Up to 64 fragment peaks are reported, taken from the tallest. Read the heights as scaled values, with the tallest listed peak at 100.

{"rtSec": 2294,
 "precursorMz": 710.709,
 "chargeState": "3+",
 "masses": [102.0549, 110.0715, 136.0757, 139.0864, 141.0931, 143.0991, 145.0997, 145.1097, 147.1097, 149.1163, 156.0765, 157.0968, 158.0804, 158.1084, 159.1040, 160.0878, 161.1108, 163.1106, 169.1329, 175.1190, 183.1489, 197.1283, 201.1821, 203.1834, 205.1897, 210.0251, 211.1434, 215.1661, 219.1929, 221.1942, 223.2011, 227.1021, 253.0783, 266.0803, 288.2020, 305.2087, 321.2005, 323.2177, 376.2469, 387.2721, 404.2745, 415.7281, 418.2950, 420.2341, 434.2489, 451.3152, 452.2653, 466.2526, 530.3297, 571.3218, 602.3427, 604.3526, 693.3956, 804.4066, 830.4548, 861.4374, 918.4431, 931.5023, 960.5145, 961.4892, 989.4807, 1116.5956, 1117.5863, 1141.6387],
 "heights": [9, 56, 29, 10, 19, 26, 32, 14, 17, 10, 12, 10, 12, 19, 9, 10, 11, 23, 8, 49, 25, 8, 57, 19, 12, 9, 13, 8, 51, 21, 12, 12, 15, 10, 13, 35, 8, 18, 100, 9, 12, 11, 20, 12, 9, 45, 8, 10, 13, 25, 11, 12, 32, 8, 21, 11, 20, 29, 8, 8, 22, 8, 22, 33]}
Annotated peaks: 175.1190 [y1] | 530.3297 [y4] | 693.3956 [y5] | 830.4548 [y6] | 415.7281 [y6(2+)] | 931.5023 [y7] | 466.2526 [y7(2+)] | 1141.6387 [y9] | 571.3218 [y9(2+)] | 376.2469 [b1] | 602.3427 [b3] | 804.4066 [b5] | 861.4374 [b6] | 918.4431 [b7] | 989.4807 [b8] | 961.4892 [a8] | 102.0549 [immonium E] | 110.0715 [immonium H] | 136.0757 [immonium Y]
Call: (itraq8)-APESDGGAPITHYIIER
ID confidence: very strong, 99%
Modified residues: an iTRAQ 8-plex tag on the N-terminus; Backbone bonds with an ion: 11 of 16; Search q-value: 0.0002; From protein: Projectin (C7M84_009914, A0A423T5F8); Protein's organism: Penaeus vannamei; Order not shown by the fragments: P2-E3, S4-D5, P9-I10, I14-E16

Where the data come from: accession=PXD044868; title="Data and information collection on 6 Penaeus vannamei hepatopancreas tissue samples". The material is from Penaeus vannamei. The sample: material: hepatopancreas; treatment: white spot syndrome virus infection; time: 12 h post infection. Protease for the digest: trypsin. What were the spectra measured on? Q Exactive HF.